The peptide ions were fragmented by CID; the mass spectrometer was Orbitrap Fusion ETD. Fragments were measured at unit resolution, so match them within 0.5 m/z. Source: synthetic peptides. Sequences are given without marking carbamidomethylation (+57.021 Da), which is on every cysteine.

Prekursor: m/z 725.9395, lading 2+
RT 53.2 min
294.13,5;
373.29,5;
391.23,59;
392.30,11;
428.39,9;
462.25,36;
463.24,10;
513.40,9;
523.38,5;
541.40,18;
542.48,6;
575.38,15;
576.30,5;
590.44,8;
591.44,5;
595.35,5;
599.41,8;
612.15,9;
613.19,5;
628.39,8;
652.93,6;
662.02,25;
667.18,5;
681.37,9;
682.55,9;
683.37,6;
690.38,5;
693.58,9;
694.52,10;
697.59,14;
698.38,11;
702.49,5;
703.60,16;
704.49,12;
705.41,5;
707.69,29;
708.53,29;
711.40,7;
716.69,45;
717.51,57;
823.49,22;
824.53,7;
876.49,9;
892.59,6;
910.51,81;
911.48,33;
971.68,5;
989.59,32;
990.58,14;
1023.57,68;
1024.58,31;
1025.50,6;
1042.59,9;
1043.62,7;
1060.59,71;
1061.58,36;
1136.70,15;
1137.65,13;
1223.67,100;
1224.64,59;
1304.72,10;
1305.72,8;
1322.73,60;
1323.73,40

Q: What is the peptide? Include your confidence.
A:
1. KVSILSTFLAPFK - high

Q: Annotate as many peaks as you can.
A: y11 = 1223.67 | y8 = 910.51 | b10 = 1060.59 | y9 = 1023.57 | y12 = 1322.73 | y11 isotope = 1224.64 | y3 = 391.23 | parent-H2O^2 = 716.69 | y12 isotope = 1323.73 | y4 = 462.25 | b10 isotope = 1061.58 | y8 isotope = 911.48 | b9 = 989.59 | y9 isotope = 1024.58 | y12^2 = 662.02 | y7 = 823.49 | b5 = 541.40 | y10 = 1136.70 | y5 = 575.38 | b9 isotope = 990.58 | y10 isotope = 1137.65 | y3 isotope = 392.30 | b12 = 1304.72 | y4 isotope = 463.24 | a5 = 513.40 | b4 = 428.39 | b8 = 876.49 | b10-H2O = 1042.59 | b6 = 628.39 | b7-H2O = 711.40 | y7 isotope = 824.53 | b5 isotope = 542.48 | y8-H2O = 892.59 | y2 = 294.13 | b9-H2O = 971.68 | y5 isotope = 576.30 | b5-H2O = 523.38 | y3-H2O = 373.29

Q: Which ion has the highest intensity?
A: At m/z 1223.67: y11, corresponding to the last 11 residues (SILSTFLAPFK), charge 1+.

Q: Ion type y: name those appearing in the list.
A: y2, y3, y4, y5, y7, y8, y9, y10, y11 and y12.

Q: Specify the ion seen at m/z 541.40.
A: The m/z 541.40 peak is b5, meaning the first 5 residues (KVSIL), charge 1+.